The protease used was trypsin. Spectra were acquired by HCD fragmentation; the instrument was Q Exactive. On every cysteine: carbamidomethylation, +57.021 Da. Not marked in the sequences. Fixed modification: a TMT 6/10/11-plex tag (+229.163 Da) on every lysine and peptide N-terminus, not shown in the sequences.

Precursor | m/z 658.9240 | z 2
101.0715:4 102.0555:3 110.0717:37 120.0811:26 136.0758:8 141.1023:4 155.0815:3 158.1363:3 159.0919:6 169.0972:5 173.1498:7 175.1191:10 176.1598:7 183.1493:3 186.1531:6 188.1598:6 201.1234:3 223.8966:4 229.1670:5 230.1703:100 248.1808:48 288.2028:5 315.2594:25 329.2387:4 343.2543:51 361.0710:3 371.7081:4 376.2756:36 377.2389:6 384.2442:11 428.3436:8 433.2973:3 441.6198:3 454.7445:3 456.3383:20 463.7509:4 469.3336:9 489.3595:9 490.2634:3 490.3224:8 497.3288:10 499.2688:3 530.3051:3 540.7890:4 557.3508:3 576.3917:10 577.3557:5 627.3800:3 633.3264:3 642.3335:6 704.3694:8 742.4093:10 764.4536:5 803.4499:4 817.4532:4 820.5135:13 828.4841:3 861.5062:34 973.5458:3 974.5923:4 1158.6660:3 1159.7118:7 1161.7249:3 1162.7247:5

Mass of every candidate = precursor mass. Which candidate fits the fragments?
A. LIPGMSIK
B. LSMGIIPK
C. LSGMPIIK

Answer: A

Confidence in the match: 98%
Fragment assignments:
- 230.1703: cleaved tag
- 343.2543: b1+
- 376.2756: y1+
- 861.5062: y6+
- 315.2594: a1+
- 456.3383: b2+
- 576.3917: y3+
- 489.3595: y2+
- 428.3436: a2+
- 764.4536: y5+
- 974.5923: y7+
- 828.4841: b6+